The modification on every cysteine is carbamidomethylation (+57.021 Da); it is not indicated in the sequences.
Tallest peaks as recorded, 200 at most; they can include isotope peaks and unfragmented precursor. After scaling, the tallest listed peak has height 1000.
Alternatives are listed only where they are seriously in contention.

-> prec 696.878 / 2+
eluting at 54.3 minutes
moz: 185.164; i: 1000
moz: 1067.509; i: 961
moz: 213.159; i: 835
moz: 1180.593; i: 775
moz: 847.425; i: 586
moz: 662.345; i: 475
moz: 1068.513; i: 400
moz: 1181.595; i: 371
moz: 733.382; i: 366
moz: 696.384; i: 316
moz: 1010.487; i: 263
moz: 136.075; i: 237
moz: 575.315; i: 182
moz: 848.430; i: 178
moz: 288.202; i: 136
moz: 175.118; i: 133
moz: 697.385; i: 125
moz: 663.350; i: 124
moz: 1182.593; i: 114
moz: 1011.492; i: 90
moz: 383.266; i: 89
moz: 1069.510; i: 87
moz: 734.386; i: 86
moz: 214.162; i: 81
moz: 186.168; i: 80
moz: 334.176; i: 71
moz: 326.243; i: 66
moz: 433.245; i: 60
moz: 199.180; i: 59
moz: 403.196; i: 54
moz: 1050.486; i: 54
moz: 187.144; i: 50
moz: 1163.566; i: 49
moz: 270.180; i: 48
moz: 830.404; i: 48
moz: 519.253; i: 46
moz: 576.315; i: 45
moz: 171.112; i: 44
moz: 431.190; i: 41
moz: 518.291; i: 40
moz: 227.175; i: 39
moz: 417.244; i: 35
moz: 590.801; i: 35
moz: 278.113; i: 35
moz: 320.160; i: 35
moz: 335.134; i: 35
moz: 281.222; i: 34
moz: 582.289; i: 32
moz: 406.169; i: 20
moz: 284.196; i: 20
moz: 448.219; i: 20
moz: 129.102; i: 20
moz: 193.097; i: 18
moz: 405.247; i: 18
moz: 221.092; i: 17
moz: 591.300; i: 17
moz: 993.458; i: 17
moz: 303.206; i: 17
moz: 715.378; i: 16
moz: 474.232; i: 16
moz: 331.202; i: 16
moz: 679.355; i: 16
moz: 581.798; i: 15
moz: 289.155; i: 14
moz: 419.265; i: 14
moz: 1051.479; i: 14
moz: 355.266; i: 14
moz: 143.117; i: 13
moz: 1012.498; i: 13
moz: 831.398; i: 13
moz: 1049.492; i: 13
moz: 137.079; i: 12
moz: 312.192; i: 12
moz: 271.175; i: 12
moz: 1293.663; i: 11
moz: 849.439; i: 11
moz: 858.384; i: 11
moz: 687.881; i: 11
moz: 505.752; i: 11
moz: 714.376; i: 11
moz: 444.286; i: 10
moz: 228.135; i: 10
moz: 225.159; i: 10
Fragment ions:
ion	m/z
imm Y	136.075
imm Y 13C	137.079
int(LG-CO)	143.117
int(LG)	171.112
y1	175.118
a2	185.164
a2 13C	186.168
int(GY-CO)	193.097
int(IL-CO)	199.180
b2	213.159
b2 13C	214.162
int(GY)	221.092
int(IL)	227.175
y2-NH3	271.175
int(YN)	278.113
int(ILG)	284.196
y2	288.202
b3	326.243
int(LGY)	334.176
int(GYN)	335.134
a4	355.266
b4	383.266
int(GYNA)	406.169
y3	417.244
int(LGYN)	448.219
y9 2+	505.752
y4	518.291
y5	575.315
y5 13C	576.315
y11-H2O 2+	581.798
y11-NH3 2+	582.289
y11 2+	590.801
y11 2+ 13C	591.300
y6	662.345
y6 13C	663.350
b7-NH3	714.376
y7-H2O	715.378
y7	733.382
y7 13C	734.386
y8-NH3	830.404
y8	847.425
y8 13C	848.430
y8 13C2	849.439
y9-NH3	993.458
y9	1010.487
y9 13C	1011.492
y9 13C2	1012.498
y10-H2O	1049.492
y10-NH3	1050.486
y10	1067.509
y10 13C	1068.513
y10 13C2	1069.510
y11-NH3	1163.566
y11	1180.593
y11 13C	1181.595
y11 13C2	1182.593
Candidate: VILGYNASGTELR - 99%
Modifications: none | Elemental formula: C61H101N17O20 | Calculated mass: 1391.7409 Da | Intensity explained: 89% | Bonds covered: 11 of 12 | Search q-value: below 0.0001

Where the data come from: Origin (species): Nasonia vitripennis. Protease for the digest: trypsin. The instrument used was Q Exactive HF.